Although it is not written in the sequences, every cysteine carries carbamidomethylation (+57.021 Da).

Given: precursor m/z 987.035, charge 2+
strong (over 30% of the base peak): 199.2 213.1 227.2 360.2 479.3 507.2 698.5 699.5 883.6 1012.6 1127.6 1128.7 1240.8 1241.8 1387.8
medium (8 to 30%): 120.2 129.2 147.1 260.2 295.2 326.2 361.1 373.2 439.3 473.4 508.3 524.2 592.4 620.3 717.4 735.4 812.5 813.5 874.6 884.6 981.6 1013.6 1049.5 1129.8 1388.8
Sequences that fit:
  LLPDFFLDEANPEVLLK, probability 99%
Calculated monoisotopic mass: 1972.0557 Da | Bond coverage: 12 of 16 | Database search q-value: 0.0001 | Protein match: Hydroxysteroid dehydrogenase-like protein 2 (A0A913X6L5) | Taxon: Exaiptasia diaphana | Neutral mass: 1972.055 Da | Residues the ladder does not order: P3-D4, P12-V14
Peak labels: 120.2 imm F, 129.2 y1-H2O, 147.1 y1, 199.2 a2, 227.2 b2, 260.2 y2, 373.2 y3, 439.3 b4, 507.2 y9^2+, 698.5 y6, 699.5 y6 iso1, 812.5 y7, 813.5 y7 iso1, 883.6 y8, 884.6 y8 iso1, 1012.6 y9, 1013.6 y9 iso1, 1127.6 y10, 1128.7 y10 iso1, 1240.8 y11, 1241.8 y11 iso1, 1387.8 y12, 1388.8 y12 iso1

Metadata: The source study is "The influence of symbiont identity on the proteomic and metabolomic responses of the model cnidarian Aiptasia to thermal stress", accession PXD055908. Species: Exaiptasia diaphana. The sample: material: host tissue fraction (symbionts removed). Digestion: trypsin. The peptide ions were fragmented by HCD; the mass spectrometer was Orbitrap Fusion Lumos. Fragments were measured at unit resolution, so match them within 0.5 m/z.